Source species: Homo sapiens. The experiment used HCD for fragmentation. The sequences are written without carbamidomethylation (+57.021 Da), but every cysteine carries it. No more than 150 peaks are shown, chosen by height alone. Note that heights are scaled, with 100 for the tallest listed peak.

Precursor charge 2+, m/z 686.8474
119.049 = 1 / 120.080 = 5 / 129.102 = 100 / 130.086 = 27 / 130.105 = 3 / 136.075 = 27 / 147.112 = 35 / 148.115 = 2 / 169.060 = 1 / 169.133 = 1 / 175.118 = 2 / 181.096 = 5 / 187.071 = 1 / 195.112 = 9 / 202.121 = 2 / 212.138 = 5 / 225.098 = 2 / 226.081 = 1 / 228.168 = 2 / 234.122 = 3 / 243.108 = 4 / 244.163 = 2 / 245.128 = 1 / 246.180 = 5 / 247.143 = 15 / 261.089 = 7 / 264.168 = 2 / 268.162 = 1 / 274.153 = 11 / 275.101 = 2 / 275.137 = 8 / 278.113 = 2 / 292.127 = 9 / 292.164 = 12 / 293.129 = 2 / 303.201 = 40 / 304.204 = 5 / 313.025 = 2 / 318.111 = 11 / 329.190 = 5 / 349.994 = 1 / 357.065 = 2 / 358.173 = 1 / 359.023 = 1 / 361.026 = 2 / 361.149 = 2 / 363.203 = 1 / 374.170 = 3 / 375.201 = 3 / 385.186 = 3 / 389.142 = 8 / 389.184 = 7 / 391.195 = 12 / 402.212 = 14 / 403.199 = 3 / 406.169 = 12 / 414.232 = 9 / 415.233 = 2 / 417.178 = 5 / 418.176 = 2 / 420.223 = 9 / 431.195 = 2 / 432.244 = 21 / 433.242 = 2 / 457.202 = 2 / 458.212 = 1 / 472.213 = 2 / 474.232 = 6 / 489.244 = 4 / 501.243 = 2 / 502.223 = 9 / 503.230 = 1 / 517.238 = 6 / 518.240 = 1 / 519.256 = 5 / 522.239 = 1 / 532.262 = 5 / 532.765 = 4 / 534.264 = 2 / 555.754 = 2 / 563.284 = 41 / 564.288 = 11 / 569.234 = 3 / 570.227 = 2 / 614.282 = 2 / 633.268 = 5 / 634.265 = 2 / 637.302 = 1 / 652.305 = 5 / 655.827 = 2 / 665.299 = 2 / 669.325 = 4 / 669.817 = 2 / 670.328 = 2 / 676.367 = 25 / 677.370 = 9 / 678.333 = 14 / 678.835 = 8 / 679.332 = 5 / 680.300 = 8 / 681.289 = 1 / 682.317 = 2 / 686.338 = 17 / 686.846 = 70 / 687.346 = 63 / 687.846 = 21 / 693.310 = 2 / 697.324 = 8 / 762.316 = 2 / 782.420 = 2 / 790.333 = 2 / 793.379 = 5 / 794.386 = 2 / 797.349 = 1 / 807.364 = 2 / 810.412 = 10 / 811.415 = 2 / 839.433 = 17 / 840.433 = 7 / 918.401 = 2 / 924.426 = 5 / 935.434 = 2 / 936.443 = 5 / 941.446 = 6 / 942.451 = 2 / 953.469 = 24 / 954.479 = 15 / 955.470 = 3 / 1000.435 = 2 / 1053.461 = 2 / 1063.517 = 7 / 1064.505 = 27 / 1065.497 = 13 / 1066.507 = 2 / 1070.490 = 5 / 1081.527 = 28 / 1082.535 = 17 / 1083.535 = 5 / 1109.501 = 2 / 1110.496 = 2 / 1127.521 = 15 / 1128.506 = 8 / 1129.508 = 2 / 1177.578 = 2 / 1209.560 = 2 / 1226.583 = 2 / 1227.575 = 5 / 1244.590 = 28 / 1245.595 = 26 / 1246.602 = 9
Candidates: {"KYQNYIMEGVK": "99%"}
Mods: none
Elemental formula: C62H97N15O18S
Calculated mass: 1371.6857 Da
Precursor error: -3.9 ppm
Matched intensity: 82%
Bonds covered: 10 of 10
Protein: E3 ubiquitin-protein ligase RNF114 (RNF114, Q9Y508)
Location: 112-122
Organism: Homo sapiens
Neutral mass: 1371.680 Da
Residues the ladder does not order: none
Marked peaks: 129.10 y1-H2O, 130.09 y1-NH3, 130.11 y1-H2O iso1, 136.08 imm Y, 147.11 y1, 148.12 y1 iso1, 169.06 int EG-H2O, 187.07 int EG, 228.17 y2-H2O, 243.11 int QN, 246.18 y2, 261.09 int ME, 264.17 a2, 274.15 b2-H2O, 275.14 b2-NH3, 278.11 int NY, 292.13 int YQ, 292.16 b2, 293.13 int YQ iso1, 303.20 y3, 304.20 y3 iso1, 318.11 int MEG, 374.17 int IME, 391.20 int NYI, 402.21 b3-H2O, 403.20 b3-NH3, 406.17 int YQN, 414.23 y4-H2O, 415.23 y4-H2O iso1, 417.18 int MEGV, 420.22 b3, 431.20 int IMEG, 432.24 y4, 517.24 b4-NH3, 518.24 b4-NH3 iso1, 519.26 int QNYI, 522.24 int NYIM, 532.26 y9-H2O++, 532.77 y9-H2O++ iso1, 534.26 b4, 555.75 b9-NH3++, 563.28 y5, 564.29 y5 iso1, 569.23 int YQNY, 614.28 y10-NH3++, 676.37 y6, 677.37 y6 iso1, 678.33 parent-NH3++, 678.84 parent-NH3++ iso1, 679.33 parent-NH3++ iso2, 680.30 b5-NH3, 686.85 parent++, 687.35 parent++ iso1, 687.85 parent++ iso2, 697.32 b5, 782.42 a6, 793.38 b6-NH3, 794.39 b6-NH3 iso1, 810.41 b6, 811.42 b6 iso1, 839.43 y7, 840.43 y7 iso1, 924.43 b7-NH3, 936.44 y8-NH3, 941.45 b7, 942.45 b7 iso1, 953.47 y8, 954.48 y8 iso1, 1053.46 b8-NH3, 1063.52 y9-H2O, 1064.51 y9-NH3, 1070.49 b8, 1081.53 y9, 1082.54 y9 iso1, 1083.54 y9 iso2, 1109.50 b9-H2O, 1110.50 b9-H2O iso1, 1127.52 b9, 1209.56 b10-NH3, 1226.58 b10, 1227.58 y10-NH3, 1244.59 y10, 1245.60 y10 iso1, 1246.60 y10 iso2